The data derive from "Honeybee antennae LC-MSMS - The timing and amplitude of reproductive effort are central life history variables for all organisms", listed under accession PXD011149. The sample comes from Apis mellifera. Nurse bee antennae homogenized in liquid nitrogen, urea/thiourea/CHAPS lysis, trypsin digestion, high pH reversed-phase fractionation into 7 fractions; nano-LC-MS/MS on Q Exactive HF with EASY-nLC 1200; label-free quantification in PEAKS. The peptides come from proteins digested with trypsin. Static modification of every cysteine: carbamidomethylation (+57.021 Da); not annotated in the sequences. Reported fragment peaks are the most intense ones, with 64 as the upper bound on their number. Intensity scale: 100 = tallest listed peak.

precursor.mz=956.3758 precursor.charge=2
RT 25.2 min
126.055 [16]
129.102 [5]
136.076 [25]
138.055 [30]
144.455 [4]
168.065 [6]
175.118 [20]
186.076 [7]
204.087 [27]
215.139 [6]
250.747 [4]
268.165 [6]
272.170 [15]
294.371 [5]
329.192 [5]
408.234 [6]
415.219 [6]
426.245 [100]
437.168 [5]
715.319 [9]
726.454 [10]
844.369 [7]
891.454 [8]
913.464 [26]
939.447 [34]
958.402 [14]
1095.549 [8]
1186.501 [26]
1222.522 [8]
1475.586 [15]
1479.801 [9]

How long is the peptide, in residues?
16 amino acid residues.

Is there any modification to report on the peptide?
Negative.

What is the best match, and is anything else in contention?
DGYTCEDLNECEPPGR
Assignment confidence: 0.99

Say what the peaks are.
[(136.076, "imm Y"), (175.118, "y1"), (329.192, "y3"), (408.234, "y4-H2O"), (426.245, "y4"), (437.168, "b4"), (715.319, "y6"), (958.402, "y8"), (1475.586, "y12")]

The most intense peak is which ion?
What appears at m/z 426.245 is y4, namely the last 4 residues (PPGR), charge 1+.

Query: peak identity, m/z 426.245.
The ion y4 accounts for m/z 426.245: the last 4 residues (PPGR), charge 1+.

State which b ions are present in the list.
b4.

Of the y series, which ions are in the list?
y1, y3, y4, y6, y8 and y12.